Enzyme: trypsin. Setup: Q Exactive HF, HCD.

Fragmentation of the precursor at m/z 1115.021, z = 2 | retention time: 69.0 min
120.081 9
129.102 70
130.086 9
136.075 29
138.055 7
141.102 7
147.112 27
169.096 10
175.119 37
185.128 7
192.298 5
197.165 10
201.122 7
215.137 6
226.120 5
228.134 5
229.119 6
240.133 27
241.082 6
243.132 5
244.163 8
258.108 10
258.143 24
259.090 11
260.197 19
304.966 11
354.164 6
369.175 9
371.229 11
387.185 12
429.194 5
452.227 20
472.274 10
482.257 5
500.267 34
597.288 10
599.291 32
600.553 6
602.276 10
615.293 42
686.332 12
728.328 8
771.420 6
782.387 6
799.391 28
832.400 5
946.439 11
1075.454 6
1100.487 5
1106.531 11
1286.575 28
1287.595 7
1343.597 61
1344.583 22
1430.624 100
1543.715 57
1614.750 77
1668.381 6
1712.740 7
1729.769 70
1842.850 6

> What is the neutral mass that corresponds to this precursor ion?
2228.027 Da, i.e. (m/z − 1.00728) × 2.

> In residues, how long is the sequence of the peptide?
It contains 19 residues.

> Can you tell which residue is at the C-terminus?
That is arginine (R).

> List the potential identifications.
KEELN[Deamidated]AISGPNEFAEFYNR (prob. 99%)

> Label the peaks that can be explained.
175.119 -> y1 | 452.227 -> y3 | 599.291 -> y4 | 728.328 -> y5 | 946.439 -> y7 | 1286.575 -> y10 | 1343.597 -> y11 | 1430.624 -> y12 | 1543.715 -> y13 | 1614.750 -> y14 | 1729.769 -> y15 | 1842.850 -> y16 | 258.143 -> b2 | 387.185 -> b3 | 500.267 -> b4 | 615.293 -> b5 | 686.332 -> b6 | 1712.740 -> y15-17 | 240.133 -> b2-18 | 369.175 -> b3-18 | 482.257 -> b4-18 | 597.288 -> b5-18 | 782.387 -> b7-17 | 472.274 -> a4 | 185.128 -> internal AI | 201.122 -> internal IS | 215.137 -> internal EL-28 | 229.119 -> internal LN[Deamidated] | 241.082 -> internal EE-18 | 243.132 -> internal EL | 259.090 -> internal EE | 429.194 -> internal ELN[Deamidated]A | 120.081 -> immonium F | 136.075 -> immonium Y